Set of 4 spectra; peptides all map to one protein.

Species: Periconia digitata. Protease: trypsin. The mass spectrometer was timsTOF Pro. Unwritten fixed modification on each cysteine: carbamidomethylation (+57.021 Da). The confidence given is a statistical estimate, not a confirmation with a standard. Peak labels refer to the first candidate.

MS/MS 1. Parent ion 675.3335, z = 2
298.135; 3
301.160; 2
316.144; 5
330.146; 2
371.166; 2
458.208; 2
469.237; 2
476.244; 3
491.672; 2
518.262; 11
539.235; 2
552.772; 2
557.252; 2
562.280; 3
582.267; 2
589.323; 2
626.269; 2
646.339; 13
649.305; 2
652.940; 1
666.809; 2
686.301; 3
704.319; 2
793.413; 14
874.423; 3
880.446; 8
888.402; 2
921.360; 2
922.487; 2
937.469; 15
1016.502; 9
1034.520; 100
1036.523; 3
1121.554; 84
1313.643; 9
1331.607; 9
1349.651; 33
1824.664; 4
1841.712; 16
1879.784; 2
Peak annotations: 1034.52 = y10 | 1121.55 = y11 | 1349.65 = prec | 937.47 = y9 | 793.41 = y7 | 646.34 = y6 | 1016.50 = y10-18 | 880.45 = y8 | 316.14 = b3 | 298.14 = b3-18 | 686.30 = b7-18 | 476.24 = y4 | 874.42 = b9 | 552.77 = y11-17^2+ | 557.25 = b6 | 539.24 = b6-18 | 589.32 = y5 | 704.32 = b7 | 469.24 = y9^2+
Shortlist:
1. EVSPGSFGIQNSK (99%)

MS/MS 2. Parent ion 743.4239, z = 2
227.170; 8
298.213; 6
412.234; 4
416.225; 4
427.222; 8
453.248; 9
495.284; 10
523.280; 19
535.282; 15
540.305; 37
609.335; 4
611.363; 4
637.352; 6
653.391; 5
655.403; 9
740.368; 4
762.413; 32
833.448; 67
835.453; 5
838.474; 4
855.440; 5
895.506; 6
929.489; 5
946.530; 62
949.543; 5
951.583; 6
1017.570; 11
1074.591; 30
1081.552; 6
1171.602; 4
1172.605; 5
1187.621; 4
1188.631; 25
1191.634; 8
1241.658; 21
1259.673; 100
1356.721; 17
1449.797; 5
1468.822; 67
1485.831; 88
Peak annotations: 1259.67 = y13 | 1485.83 = prec | 833.45 = y8 | 946.53 = y9 | 540.31 = b6 | 762.41 = y7 | 1074.59 = y11 | 1188.63 = y12 | 1241.66 = y13-18 | 523.28 = b6-17 | 535.28 = y5 | 1017.57 = y10 | 227.17 = b2 | 298.21 = b3 | 1172.61 = y12-17 13C | 653.39 = b7 | 1171.60 = y12-17 | 838.47 = b9
Shortlist:
1. IIANGAIANISMGIK (99%)

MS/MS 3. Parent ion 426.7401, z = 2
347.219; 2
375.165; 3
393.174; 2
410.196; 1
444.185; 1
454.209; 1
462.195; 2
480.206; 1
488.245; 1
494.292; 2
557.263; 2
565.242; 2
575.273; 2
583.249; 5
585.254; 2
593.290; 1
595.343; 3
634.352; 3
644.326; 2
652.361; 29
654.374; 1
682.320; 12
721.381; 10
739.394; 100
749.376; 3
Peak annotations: 739.39 = y7 | 652.36 = y6 | 721.38 = y7-18 | 595.34 = y5 | 634.35 = y6-18 | 575.27 = b6-18 | 494.29 = y4 | 393.17 = int(SGTF) | 593.29 = b6 | 488.25 = b5-18
Shortlist:
1. ISGTFSIK (99%)

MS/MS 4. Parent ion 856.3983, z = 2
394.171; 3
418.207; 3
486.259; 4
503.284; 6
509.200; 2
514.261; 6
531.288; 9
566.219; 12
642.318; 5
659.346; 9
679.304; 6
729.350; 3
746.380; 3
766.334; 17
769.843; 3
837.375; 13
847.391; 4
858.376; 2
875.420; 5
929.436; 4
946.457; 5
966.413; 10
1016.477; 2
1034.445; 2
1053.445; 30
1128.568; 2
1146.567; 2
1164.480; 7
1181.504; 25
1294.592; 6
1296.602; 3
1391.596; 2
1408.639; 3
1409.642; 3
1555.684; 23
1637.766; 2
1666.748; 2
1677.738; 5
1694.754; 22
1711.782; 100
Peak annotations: 1711.78 = prec | 1053.45 = y10 | 1181.50 = y11 | 1555.68 = y14 | 766.33 = y7 | 837.38 = y8 | 566.22 = y5 | 966.41 = y9 | 659.35 = b6 | 531.29 = b5 | 1164.48 = y11-17 | 1294.59 = y12 | 679.30 = y6 | 514.26 = b5-17 | 946.46 = b9 | 642.32 = b6-17 | 875.42 = b8 | 847.39 = prec-18^2+ | 929.44 = b9-17 | 746.38 = b7 | 769.84 = y14-17^2+ | 394.17 = y3 | 729.35 = b7-17 | 1409.64 = y13 13C | 418.21 = b4 | 1408.64 = y13 | 1128.57 = b11-18 | 1391.60 = y13-17 | 1146.57 = b11 | 509.20 = y4
Shortlist:
1. GVFNLQSEASLGDSCK (99%)

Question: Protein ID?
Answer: Uncharacterized protein (PDIGIT_LOCUS11428, A0A9W4XRT3).

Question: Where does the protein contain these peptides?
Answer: ISGTFSIK (89-96), IIANGAIANISMGIK (161-175), EVSPGSFGIQNSK (218-230), GVFNLQSEASLGDSCK (312-327).

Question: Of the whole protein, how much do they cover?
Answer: 13%, that is 52 of 394 residues.